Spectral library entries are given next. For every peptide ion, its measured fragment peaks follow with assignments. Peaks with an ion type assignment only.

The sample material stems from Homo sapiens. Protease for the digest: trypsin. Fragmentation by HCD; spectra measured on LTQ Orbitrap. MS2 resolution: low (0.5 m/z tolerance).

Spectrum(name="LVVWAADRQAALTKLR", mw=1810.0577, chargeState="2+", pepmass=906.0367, ions=[(1608.9, 236, "a15"), (1581.9, 126, "y14-NH3"), (1297.8, 299, "y12-NH3 M+1"), (1296.7, 384, "y12-NH3"), (1294.7, 166, "b12"), (1181.7, 134, "b11"), (1039.6, 274, "b9 or y9-NH3"), (900.6, 284, "y8"), (897.1, 150, "p-H2O²⁺"), (883.5, 144, "y8-NH3 or a8"), (772.5, 141, "y7"), (701.4, 147, "y6"), (657.4, 136, "y12²⁺"), (569.4, 117, "b5"), (528.8, 1000, "y9²⁺"), (517.3, 209, "y4"), (500.2, 150, "y4-NH3"), (498.4, 118, "b4"), (399.2, 126, "y3-NH3"), (312.2, 297, "b3"), (288.2, 192, "y2"), (213.1, 693, "b2")])
Reliability: near certain, 99%

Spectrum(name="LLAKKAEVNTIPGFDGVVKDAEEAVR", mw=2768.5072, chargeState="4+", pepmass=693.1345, ions=[(1172.6, 143, "y11"), (1017.5, 222, "y9 M+1"), (1016.5, 459, "y9"), (918.4, 200, "y8 M+1"), (917.5, 395, "y8"), (853.5, 94, "b8"), (794.9, 1000, "y15²⁺"), (790.4, 131, "y7 M+1"), (789.4, 344, "y7"), (785.9, 124, "y15-H2O²⁺"), (746.9, 197, "y14²⁺"), (674.4, 214, "y6"), (657.3, 90, "y6-NH3"), (644.3, 135, "y12²⁺"), (625.4, 110, "b6"), (586.8, 92, "y11²⁺"), (534.9, 88, "b10²⁺"), (530.5, 235, "y15³⁺"), (474.2, 203, "y4"), (459.2, 138, "y8²⁺"), (345.2, 110, "y3"), (302.1, 141, "y5²⁺"), (227.2, 201, "b2")])
Reliability: near certain, 99%

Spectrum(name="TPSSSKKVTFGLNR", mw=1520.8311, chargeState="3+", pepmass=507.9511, ions=[(935.5, 112, "y8 M+1"), (934.5, 445, "y8"), (807.4, 280, "y7 M+1"), (806.4, 596, "y7"), (711.0, 261, "y13²⁺"), (708.4, 303, "y6 M+1"), (707.4, 1000, "y6"), (662.4, 750, "y12²⁺"), (619.3, 247, "y11²⁺"), (617.4, 182, "b12²⁺"), (607.3, 255, "y5 M+1"), (606.3, 689, "y5"), (589.3, 100, "y5-NH3"), (575.4, 111, "y10²⁺"), (531.7, 75, "y9²⁺"), (474.2, 695, "y13³⁺"), (467.8, 66, "y8²⁺"), (459.3, 847, "y4"), (408.2, 109, "b8²⁺"), (402.3, 112, "y3"), (399.2, 107, "b8-H2O²⁺"), (394.8, 70, "y7-H2O²⁺"), (272.1, 98, "y2-NH3")])
Reliability: near certain, 99%

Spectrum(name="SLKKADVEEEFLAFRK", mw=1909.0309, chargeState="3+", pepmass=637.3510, ions=[(1039.6, 285, "y8"), (910.5, 351, "y7"), (871.5, 191, "b8"), (791.4, 173, "y13²⁺"), (781.4, 776, "y6"), (742.4, 156, "b7"), (643.4, 251, "b6"), (634.4, 989, "y5"), (565.3, 217, "b10²⁺"), (522.3, 344, "y4 M+1"), (521.3, 1000, "y4"), (500.9, 185, "b9²⁺"), (457.3, 157, "b4"), (450.3, 296, "y3"), (322.2, 158, "b6²⁺"), (201.2, 286, "b2")])
Reliability: near certain, 99%

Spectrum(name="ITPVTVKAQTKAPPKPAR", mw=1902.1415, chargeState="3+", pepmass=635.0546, ions=[(1164.7, 169, "y11"), (845.5, 621, "y16²⁺"), (810.5, 355, "b8"), (796.6, 165, "y15²⁺"), (746.9, 603, "y14²⁺"), (736.5, 351, "y7"), (696.4, 161, "y13²⁺"), (666.5, 366, "y6 M+1"), (665.4, 1000, "y6"), (646.8, 232, "y12²⁺"), (582.8, 254, "y11²⁺"), (568.4, 431, "y5"), (563.7, 484, "y16³⁺"), (215.2, 245, "b2")])
Reliability: near certain, 99%